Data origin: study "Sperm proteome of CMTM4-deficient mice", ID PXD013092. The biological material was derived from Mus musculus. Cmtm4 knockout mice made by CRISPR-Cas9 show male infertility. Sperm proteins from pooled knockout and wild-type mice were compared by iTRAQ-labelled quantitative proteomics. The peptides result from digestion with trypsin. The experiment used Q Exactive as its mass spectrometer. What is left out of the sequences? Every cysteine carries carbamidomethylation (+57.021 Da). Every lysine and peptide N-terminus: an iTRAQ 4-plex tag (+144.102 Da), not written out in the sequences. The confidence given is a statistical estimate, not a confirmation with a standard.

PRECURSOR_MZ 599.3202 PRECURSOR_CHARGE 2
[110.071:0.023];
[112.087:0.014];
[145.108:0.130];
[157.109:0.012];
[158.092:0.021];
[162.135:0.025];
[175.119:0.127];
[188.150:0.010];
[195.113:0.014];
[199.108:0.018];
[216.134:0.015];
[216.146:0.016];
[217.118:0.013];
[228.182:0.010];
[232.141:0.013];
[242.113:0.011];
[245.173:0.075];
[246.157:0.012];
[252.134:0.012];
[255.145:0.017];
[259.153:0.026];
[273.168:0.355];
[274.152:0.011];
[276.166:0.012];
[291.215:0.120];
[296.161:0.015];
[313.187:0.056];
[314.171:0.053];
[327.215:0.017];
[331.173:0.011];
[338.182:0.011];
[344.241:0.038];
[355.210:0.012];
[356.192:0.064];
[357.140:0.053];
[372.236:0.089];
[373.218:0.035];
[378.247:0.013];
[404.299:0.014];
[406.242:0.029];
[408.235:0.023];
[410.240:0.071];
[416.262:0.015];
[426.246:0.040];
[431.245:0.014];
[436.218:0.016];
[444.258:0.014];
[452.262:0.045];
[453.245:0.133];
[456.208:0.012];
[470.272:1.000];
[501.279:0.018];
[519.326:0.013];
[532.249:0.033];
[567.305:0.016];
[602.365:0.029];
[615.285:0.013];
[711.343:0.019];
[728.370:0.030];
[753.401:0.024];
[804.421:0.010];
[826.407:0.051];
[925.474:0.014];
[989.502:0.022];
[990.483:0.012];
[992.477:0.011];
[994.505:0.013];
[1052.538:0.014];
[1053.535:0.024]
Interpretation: QVPGSDPPTR
ID confidence: 99%
Modified residues: only the fixed ones | Elemental formula: C48[13C]3H84N15[15N]O17 | Error: -1.1 ppm | Explained intensity: 71% | Backbone bonds with an ion: 6 of 9 | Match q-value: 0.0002 | Observed mass: 1196.626 Da | Stretches of unproven order: P3-D6
Peak labels: 112.087 = immonium R-17; 145.108 = intact tag; 157.109 = y(1)-18; 158.092 = y(1)-17; 175.119 = y(1); 195.113 = PP internal; 199.108 = PT internal; 242.113 = PGS internal; 245.173 = a(1); 273.168 = b(1); 276.166 = y(2); 296.161 = PPT internal; 344.241 = a(2); 355.210 = b(2)-17; 356.192 = y(3)-17; 357.140 = PGSD internal; 372.236 = b(2); 373.218 = y(3); 452.262 = b(3)-17; 453.245 = y(4)-17; 470.272 = y(4); 711.343 = b(6)-17; 728.370 = b(6); 826.407 = y(8); 925.474 = y(9)